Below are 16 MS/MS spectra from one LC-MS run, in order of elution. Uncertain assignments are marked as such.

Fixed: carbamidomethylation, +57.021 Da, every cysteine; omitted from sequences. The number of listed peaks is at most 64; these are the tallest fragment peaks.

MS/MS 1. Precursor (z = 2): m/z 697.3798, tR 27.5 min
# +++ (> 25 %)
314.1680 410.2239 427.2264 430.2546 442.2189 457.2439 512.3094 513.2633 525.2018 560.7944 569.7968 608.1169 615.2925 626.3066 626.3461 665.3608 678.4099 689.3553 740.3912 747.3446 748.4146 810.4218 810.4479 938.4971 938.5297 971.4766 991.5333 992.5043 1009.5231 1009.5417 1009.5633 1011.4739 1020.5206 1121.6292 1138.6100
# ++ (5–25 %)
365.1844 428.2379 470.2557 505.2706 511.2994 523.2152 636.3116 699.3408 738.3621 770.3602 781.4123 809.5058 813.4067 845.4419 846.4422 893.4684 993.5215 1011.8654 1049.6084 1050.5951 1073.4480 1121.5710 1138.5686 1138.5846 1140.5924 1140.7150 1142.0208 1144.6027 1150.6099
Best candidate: AALEAQN(+0.98)ALHNIK (prob. 0.95)
Calculated mass: 1392.7361 Da
Mass error: +6.4 ppm
From protein: CUGBP Elav-like family member 2 (CELF2, O95319)
Organism: Homo sapiens
Observed mass: 1392.745 Da
Residues whose order the peaks leave open: N11-K13
Assigned peaks: y4 at 511.2994 | y7 at 810.4479 | y8 at 938.4971 | y9 at 1009.5417 | y9++ at 505.2706 | y10 at 1138.5846 | y10++ at 569.7968 | y11++ at 626.3461 | b7 at 699.3408 | b8 at 770.3602 | b10 at 1020.5206 | y9-NH3 at 992.5043 | y10-NH3 at 1121.5710 | y10-H2O++ at 560.7944

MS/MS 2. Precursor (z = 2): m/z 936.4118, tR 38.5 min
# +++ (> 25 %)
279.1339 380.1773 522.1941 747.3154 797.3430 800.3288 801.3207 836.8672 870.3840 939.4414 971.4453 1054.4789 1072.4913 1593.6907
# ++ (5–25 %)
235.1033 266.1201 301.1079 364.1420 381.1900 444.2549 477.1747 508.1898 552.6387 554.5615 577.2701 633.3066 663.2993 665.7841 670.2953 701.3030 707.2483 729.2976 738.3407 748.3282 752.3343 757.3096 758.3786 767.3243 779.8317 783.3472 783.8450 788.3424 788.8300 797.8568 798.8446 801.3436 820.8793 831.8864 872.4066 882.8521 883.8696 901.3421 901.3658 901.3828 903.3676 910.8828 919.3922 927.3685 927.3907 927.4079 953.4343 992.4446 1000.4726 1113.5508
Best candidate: ETTSHNSLTTPCYTPY (prob. 0.85)
Calculated mass: 1870.8043 Da
Mass error: +2.5 ppm
From protein: MAP kinase-activated protein kinase 2 (MAPKAPK2, P49137)
Organism: Homo sapiens
Observed mass: 1870.809 Da
Residues whose order the peaks leave open: E1-S7, P11-Y13, P15-Y16
Assigned peaks: y2 at 279.1339 | y3 at 380.1773 | y6 at 800.3288 | y7 at 901.3828 | b7 at 757.3096 | b8 at 870.3840 | b9 at 971.4453 | b10 at 1072.4913 | b14 at 1593.6907 | b14++ at 797.3430 | b9-H2O at 953.4343 | b10-H2O at 1054.4789 | b14-H2O++ at 788.3424 | b14-NH3++ at 788.8300 | b15-H2O++ at 836.8672 | p-H2O++ at 927.4079

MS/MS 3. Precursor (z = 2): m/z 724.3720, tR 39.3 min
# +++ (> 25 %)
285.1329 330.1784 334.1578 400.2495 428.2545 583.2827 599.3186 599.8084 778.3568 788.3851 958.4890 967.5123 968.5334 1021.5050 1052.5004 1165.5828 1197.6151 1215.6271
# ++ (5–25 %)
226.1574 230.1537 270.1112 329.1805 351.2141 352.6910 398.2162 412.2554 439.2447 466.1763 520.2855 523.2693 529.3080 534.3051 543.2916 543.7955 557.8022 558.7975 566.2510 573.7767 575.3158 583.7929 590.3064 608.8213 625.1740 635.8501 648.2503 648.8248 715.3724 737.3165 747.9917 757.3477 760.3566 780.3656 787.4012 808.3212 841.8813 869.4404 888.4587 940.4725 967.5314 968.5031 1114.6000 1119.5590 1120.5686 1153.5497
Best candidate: TGVAVNKPAEFTVD (prob. 0.60)
Observed mass: 1446.729 Da
Assigned peaks: y3 at 334.1578 | y7 at 778.3568 | y10 at 1119.5590 | b4 at 329.1805 | b5 at 428.2545 | b10 at 967.5123 | b11++ at 557.8022 | b12 at 1215.6271 | y7-H2O at 760.3566 | b12-H2O at 1197.6151 | b12-H2O++ at 599.3186 | b12-NH3++ at 599.8084 | a5 at 400.2495 | p-H2O++ at 715.3724 | y10 isotope at 1120.5686

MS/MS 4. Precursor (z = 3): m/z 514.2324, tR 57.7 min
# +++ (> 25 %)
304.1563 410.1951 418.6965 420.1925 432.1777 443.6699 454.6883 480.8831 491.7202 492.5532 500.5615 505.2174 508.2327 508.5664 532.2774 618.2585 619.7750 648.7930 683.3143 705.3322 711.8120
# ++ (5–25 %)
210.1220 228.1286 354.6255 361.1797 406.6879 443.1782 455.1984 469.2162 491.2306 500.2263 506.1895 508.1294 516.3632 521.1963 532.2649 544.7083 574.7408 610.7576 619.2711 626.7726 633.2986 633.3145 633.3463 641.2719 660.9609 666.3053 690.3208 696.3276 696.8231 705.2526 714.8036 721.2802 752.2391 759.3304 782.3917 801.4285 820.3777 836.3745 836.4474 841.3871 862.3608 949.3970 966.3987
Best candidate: MINLSVPDTIDER plus a calcium ion in place of two protons (+37.947 Da), site not determined (prob. 0.90)
Observed mass: 1539.675 Da
Assigned peaks: y2 at 304.1563 | y4 at 532.2774 | y5 at 633.3145 | y8++ at 491.7202 | y11++ at 648.7930 | y12++ at 705.3322 | y12-H2O++ at 696.3276 | y12-NH3++ at 696.8231 | p-H2O+++ at 508.2327 | p-NH3+++ at 508.5664

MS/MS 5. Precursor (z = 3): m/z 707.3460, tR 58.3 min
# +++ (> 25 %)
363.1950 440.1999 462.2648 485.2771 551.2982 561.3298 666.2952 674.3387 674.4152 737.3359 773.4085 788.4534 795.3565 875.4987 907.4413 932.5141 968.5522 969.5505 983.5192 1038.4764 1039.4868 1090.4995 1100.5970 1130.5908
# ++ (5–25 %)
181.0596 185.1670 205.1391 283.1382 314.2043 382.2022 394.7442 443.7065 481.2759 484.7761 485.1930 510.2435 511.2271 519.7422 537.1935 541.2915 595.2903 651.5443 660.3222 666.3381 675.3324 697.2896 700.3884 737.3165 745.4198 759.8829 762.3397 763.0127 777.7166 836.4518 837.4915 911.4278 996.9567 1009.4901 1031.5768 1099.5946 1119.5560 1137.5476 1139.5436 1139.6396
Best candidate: GIQTSDPNAVVMGLAPEHFH (prob. 0.90)
Calculated mass: 2119.0157 Da
Mass error: +0.2 ppm
From protein: Haloacid dehalogenase-like hydrolase domain-containing protein 2 (HDHD2, Q9H0R4)
Organism: Homo sapiens
Observed mass: 2119.016 Da
Residues whose order the peaks leave open: G1-Q3, T4-D6, P7-V10, G13-L14, P16-E17, H18-H20
Assigned peaks: y3 at 440.1999 | y5 at 666.2952 | y6 at 737.3359 | y8 at 907.4413 | y9 at 1038.4764 | y9++ at 519.7422 | y10 at 1137.5476 | y14++ at 759.8829 | y17++ at 911.4278 | b4-H2O at 382.2022 | b8-H2O at 795.3565 | internal-PNA at 283.1382 | internal-PNAVV at 481.2759 | internal-PEHF at 511.2271 | y9 isotope at 1039.4868

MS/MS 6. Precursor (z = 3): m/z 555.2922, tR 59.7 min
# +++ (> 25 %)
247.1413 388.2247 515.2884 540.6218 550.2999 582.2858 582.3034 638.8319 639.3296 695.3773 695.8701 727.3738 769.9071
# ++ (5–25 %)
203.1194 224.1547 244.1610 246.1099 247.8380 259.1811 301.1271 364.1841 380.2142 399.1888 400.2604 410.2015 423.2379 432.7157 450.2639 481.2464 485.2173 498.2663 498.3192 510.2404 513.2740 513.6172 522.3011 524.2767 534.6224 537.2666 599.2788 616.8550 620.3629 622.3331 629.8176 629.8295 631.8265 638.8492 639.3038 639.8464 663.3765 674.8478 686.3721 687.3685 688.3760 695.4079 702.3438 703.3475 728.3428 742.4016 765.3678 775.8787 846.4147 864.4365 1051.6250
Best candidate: (+26.02)-TFIIGELHPDDRPK (prob. 0.90)
Calculated mass: 1662.8730 Da
Mass error: -10.9 ppm
From protein: Cytochrome b5 (CYB5A, P00167)
Organism: Homo sapiens
Observed mass: 1662.855 Da
Residues whose order the peaks leave open: T1-F2, G5-E6, P9-D10, P13-K14
Assigned peaks: y2 at 244.1610 | y3 at 400.2604 | y4 at 515.2884 | y6 at 727.3738 | y6++ at 364.1841 | y7 at 864.4365 | y7++ at 432.7157 | y10++ at 582.2858 | y11++ at 638.8319 | y12++ at 695.3773 | b3 at 388.2247 | b6 at 687.3685 | y4-NH3 at 498.2663 | y7-H2O at 846.4147 | y11-H2O++ at 629.8295 | y12-H2O++ at 686.3721 | b12-NH3++ at 702.3438 | a2 at 247.1413 | y11++ isotope at 639.3296

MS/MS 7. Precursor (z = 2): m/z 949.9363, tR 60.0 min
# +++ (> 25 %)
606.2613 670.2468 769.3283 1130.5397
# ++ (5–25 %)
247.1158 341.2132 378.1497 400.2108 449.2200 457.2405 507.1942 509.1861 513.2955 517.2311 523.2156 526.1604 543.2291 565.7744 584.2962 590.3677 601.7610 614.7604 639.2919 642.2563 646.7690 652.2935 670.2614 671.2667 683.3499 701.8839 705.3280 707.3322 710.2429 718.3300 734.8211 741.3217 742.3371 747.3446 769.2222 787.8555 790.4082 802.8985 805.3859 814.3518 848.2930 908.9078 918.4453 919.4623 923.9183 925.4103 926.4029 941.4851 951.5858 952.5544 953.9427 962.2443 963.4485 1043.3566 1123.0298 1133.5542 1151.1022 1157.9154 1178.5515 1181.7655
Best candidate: M(+15.99)VMEYVPGGEMFSHLR (prob. 0.50) / MVM(+15.99)EYVPGGEMFSHLR (prob. 0.20)
The site of the modification is ambiguous.
Observed mass: 1897.858 Da
Assigned peaks (best match): y6 at 790.4082 | y7 at 919.4623 | y10 at 1130.5397 | y10++ at 565.7744 | b2 at 247.1158 | b3 at 378.1497 | b4 at 507.1942 | b5 at 670.2614 | b6 at 769.3283 | b5-CH4SO at 606.2613 | b6-CH4SO at 705.3280

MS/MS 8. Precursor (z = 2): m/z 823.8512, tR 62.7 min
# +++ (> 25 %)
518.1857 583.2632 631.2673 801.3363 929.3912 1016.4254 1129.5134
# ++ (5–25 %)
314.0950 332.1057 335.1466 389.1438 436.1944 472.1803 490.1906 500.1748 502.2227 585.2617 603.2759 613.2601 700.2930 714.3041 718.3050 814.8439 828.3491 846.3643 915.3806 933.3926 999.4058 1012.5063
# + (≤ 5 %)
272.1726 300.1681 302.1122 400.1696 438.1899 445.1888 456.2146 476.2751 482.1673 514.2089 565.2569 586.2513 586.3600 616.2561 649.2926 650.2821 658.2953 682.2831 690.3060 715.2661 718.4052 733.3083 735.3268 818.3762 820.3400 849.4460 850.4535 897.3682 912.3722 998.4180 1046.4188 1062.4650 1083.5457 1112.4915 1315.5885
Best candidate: VCEELSPESTHPDF (prob. 0.90)
Calculated mass: 1645.6930 Da
Mass error: -3.1 ppm
From protein: Dynein axonemal heavy chain 7 (DNAH7, Q8WXX0)
Organism: Homo sapiens
Observed mass: 1645.688 Da
Residues whose order the peaks leave open: V1-E3, P7-S9, T10-F14
Assigned peaks: y5 at 616.2561 | y8 at 929.3912 | y9 at 1016.4254 | y10 at 1129.5134 | y10++ at 565.2569 | b3 at 389.1438 | b4 at 518.1857 | b5 at 631.2673 | b6 at 718.3050 | y9-H2O at 998.4180 | b4-H2O at 500.1748 | b5-H2O at 613.2601 | b6-H2O at 700.2930 | a4 at 490.1906 | a5 at 603.2759 | a6 at 690.3060 | p-H2O++ at 814.8439 | internal-PESTHP at 649.2926

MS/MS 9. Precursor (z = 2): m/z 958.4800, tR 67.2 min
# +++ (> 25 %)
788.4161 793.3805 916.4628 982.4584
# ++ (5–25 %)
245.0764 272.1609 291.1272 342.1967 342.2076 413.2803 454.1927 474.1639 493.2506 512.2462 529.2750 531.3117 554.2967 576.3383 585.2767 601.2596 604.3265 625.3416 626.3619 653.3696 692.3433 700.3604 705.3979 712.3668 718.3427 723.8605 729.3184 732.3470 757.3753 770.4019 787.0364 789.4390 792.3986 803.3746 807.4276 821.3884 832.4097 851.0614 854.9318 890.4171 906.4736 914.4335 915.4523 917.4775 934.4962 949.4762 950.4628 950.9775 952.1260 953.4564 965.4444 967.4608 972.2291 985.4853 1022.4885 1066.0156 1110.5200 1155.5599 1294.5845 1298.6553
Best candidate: VLEVYTTQPGVQFYTGN (prob. 0.99)
Calculated mass: 1914.9363 Da
Mass error: +4.7 ppm
From protein: Galactose mutarotase (GALM, Q96C23)
Organism: Homo sapiens
Observed mass: 1914.945 Da
Residues whose order the peaks leave open: V1-Y5, P9-V11, T15-N17
Assigned peaks: y3 at 291.1272 | y4 at 454.1927 | y5 at 601.2596 | y6 at 729.3184 | y9 at 982.4584 | y10 at 1110.5200 | b5 at 604.3265 | b8 at 934.4962 | y9-NH3 at 965.4444 | b7-H2O at 788.4161 | b12-NH3 at 1298.6553 | a5 at 576.3383 | p-H2O++ at 949.4762 | internal-PGVQF at 529.2750 | internal-PGVQFY at 692.3433

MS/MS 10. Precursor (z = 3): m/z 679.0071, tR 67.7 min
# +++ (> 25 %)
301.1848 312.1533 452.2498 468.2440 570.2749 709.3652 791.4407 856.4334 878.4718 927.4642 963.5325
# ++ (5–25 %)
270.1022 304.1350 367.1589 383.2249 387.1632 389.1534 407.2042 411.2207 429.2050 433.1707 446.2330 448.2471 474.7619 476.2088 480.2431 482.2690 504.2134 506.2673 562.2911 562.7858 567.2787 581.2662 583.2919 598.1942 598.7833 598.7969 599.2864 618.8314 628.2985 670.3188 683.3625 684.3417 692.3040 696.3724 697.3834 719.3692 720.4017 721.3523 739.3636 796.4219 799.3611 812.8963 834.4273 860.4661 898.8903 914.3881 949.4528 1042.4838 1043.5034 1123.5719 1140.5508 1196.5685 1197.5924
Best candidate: (+26.02)-LGDVGMAELCPGLLHPSSR (prob. 0.90)
Calculated mass: 2034.0027 Da
Mass error: -1.6 ppm
From protein: Ribonuclease inhibitor (RNH1, P13489)
Organism: Homo sapiens
Observed mass: 2033.999 Da
Residues whose order the peaks leave open: L1-D3, P11-L13, P16-R19
Assigned peaks: y4 at 446.2330 | y5 at 583.2919 | y6 at 696.3724 | y9 at 963.5325 | y9++ at 482.2690 | y10 at 1123.5719 | y10++ at 562.2911 | y11++ at 618.8314 | y15++ at 812.8963 | b3 at 312.1533 | b4 at 411.2207 | b5 at 468.2440 | b6 at 599.2864 | b7 at 670.3188 | b8 at 799.3611 | y4-NH3 at 429.2050 | y7-H2O at 791.4407 | b6-H2O at 581.2662 | a4 at 383.2249

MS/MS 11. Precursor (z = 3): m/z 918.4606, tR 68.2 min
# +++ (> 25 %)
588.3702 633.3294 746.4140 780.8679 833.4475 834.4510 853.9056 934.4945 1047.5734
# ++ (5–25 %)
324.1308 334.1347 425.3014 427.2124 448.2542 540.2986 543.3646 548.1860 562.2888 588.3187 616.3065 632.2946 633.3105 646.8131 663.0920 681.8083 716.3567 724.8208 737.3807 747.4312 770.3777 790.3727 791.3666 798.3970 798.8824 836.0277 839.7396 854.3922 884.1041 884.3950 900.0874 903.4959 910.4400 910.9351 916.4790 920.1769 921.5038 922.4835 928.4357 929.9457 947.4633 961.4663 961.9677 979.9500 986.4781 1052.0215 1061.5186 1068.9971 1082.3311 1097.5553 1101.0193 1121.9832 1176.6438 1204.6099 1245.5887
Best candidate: FAAEHTIFASN(+0.98)TSSLQITSIANATTR (prob. 0.75) / FAAEHTIFASNTSSLQ(+0.98)ITSIANATTR (prob. 0.05)
The site of the modification is ambiguous.
Observed mass: 2752.360 Da
Assigned peaks (best match): y4 at 448.2542 | y5 at 562.2888 | y6 at 633.3294 | y7 at 746.4140 | y8 at 833.4475 | y9 at 934.4945 | y10 at 1047.5734 | y11++ at 588.3187 | b7 at 770.3777 | b16++ at 853.9056 | b17++ at 910.4400 | y6-NH3 at 616.3065 | y9-H2O at 916.4790 | b14-NH3++ at 724.8208 | b15-H2O++ at 780.8679 | b20-H2O++ at 1052.0215 | b17++ isotope at 910.9351

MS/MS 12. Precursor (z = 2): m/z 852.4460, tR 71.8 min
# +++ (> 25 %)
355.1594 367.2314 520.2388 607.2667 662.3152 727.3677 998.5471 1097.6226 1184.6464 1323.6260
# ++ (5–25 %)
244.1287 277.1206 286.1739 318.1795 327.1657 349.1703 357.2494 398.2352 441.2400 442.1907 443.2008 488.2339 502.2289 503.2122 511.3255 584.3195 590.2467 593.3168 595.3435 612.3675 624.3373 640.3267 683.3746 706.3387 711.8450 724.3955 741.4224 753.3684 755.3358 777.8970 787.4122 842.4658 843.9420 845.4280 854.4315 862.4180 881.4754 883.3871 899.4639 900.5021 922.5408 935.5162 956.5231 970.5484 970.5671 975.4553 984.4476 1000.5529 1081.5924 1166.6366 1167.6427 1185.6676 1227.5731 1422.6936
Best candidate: VLGQLTETGVVSPEQF (prob. 0.99)
Calculated mass: 1702.8778 Da
Mass error: -0.2 ppm
From protein: Glucosamine 6-phosphate N-acetyltransferase (GNPNAT1, Q96EK6)
Organism: Homo sapiens
Observed mass: 1702.877 Da
Residues whose order the peaks leave open: V1-Q4, G9-V10, P13-F16
Assigned peaks: y4 at 520.2388 | y5 at 607.2667 | y6 at 706.3387 | y8 at 862.4180 | b4 at 398.2352 | b5 at 511.3255 | b6 at 612.3675 | b7 at 741.4224 | b8 at 842.4658 | b10 at 998.5471 | b11 at 1097.6226 | b12 at 1184.6464 | y2-NH3 at 277.1206 | y4-H2O at 502.2289 | y4-NH3 at 503.2122 | y5-NH3 at 590.2467 | y7-H2O at 787.4122 | b6-NH3 at 595.3435 | b7-NH3 at 724.3955 | b9-H2O at 881.4754 | b12-H2O at 1166.6366 | b12-NH3 at 1167.6427 | a10 at 970.5484 | p-NH3++ at 843.9420 | internal-VVS at 286.1739 | internal-PEQ at 355.1594 | internal-SPEQ at 442.1907

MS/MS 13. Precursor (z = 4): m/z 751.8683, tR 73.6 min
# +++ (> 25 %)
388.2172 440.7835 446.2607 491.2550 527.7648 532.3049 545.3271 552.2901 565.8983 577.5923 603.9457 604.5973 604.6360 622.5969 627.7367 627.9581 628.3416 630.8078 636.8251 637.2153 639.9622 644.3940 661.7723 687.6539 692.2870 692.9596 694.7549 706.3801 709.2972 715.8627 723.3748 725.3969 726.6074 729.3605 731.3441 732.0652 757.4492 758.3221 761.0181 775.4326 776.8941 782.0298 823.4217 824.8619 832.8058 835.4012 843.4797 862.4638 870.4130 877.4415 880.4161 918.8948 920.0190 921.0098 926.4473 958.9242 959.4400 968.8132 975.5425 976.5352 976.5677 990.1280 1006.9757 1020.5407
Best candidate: IQHSITAQDHQPTPDSCIISMVVGQ(+0.98)LK (prob. 0.80)
Observed mass: 3003.444 Da
Assigned peaks: y4 at 446.2607 | y5 at 545.3271 | y6 at 644.3940 | y7 at 775.4326 | y7++ at 388.2172 | y8 at 862.4638 | y9 at 975.5425 | b13++ at 729.3605 | b15++ at 835.4012 | b17++ at 958.9242 | b16-NH3++ at 870.4130 | b18-NH3++ at 1006.9757

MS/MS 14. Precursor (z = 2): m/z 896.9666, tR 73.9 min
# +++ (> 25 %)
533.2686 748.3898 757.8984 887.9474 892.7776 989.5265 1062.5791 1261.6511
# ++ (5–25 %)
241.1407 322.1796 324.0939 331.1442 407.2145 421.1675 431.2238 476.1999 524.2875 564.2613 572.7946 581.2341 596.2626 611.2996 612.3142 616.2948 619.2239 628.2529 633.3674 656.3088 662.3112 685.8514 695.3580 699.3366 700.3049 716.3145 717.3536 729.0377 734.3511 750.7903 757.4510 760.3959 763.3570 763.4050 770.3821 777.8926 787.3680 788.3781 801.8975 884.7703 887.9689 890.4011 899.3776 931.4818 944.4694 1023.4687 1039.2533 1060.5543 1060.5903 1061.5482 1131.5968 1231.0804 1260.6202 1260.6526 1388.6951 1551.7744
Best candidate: QLYQEAAQLDMLLEK (prob. 0.99)
Calculated mass: 1791.9077 Da
Mass error: +6.1 ppm
From protein: Flotillin-1 (FLOT1, O75955)
Organism: Homo sapiens
Observed mass: 1791.919 Da
Residues whose order the peaks leave open: Q1-L2, Q8-L9, M11-K15
Assigned peaks: y5 at 633.3674 | y6 at 748.3898 | y8 at 989.5265 | y9 at 1060.5543 | y10 at 1131.5968 | y11 at 1260.6526 | y12 at 1388.6951 | y13 at 1551.7744 | b4 at 533.2686 | b5 at 662.3112 | y12-H2O++ at 685.8514 | b6-NH3 at 716.3145 | b7-NH3 at 787.3680 | p-H2O++ at 887.9474 | internal-YQE at 421.1675 | y9 isotope at 1061.5482 | y11 isotope at 1261.6511

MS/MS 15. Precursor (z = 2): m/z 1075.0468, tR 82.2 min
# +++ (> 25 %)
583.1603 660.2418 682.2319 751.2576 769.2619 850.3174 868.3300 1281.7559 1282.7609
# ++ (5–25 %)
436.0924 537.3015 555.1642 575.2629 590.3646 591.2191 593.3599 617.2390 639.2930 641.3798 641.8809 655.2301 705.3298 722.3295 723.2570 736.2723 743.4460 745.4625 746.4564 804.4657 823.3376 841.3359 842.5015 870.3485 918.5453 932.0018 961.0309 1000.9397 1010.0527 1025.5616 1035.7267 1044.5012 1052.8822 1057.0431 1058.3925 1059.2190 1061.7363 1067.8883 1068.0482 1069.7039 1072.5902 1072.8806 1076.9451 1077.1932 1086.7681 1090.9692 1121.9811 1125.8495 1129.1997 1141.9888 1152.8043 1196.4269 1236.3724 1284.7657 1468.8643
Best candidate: CDCFVSVPPASAIPAVIFAK (prob. 0.80)
Observed mass: 2148.079 Da
Assigned peaks: y7 at 745.4625 | y13 at 1281.7559 | y13++ at 641.3798 | b3 at 436.0924 | b4 at 583.1603 | b5 at 682.2319 | b6 at 769.2619 | b7 at 868.3300 | b6-H2O at 751.2576 | b7-H2O at 850.3174 | a4 at 555.1642 | internal-PPASAI at 537.3015 | y13++ isotope at 641.8809 | y13 isotope at 1282.7609

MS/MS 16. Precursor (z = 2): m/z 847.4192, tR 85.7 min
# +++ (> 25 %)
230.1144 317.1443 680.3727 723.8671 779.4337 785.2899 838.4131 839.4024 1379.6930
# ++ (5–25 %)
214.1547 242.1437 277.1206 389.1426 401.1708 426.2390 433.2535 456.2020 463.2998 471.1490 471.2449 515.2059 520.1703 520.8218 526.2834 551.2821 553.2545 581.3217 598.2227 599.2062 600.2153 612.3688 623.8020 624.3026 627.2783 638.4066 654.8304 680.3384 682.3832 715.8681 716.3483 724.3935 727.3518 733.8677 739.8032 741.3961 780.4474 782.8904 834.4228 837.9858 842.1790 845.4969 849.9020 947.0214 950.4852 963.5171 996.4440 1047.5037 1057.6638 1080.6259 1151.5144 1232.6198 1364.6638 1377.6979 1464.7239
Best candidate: QWADDWLVHLISPN (prob. 0.99)
Calculated mass: 1692.8260 Da
Mass error: -1.3 ppm
From protein: Prostaglandin E synthase 2 (PTGES2, Q9H7Z7)
Organism: Homo sapiens
Observed mass: 1692.824 Da
Residues whose order the peaks leave open: Q1-W2, D4-L7, P13-N14
Assigned peaks: y2 at 230.1144 | y3 at 317.1443 | y6 at 680.3727 | y7 at 779.4337 | y11++ at 654.8304 | y12 at 1379.6930 | b9 at 1151.5144 | b11 at 1377.6979 | b12 at 1464.7239 | y5-NH3 at 526.2834 | b5-H2O at 598.2227 | b5-NH3 at 599.2062 | b6-NH3 at 785.2899 | b8-H2O at 996.4440 | b10-H2O++ at 623.8020 | b10-NH3++ at 624.3026 | b11-H2O++ at 680.3384 | b12-H2O++ at 723.8671 | p-H2O++ at 838.4131 | internal-LVHL at 463.2998

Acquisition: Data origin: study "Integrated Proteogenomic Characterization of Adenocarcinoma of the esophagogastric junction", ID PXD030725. Sample organism: Homo sapiens. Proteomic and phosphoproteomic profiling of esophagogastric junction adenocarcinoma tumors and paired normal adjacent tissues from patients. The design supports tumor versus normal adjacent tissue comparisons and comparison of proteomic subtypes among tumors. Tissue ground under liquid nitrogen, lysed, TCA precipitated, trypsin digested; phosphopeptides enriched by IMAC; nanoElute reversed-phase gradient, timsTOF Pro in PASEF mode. Recorded for this sample: material: esophagogastric junction tissue. The digestion used trypsin.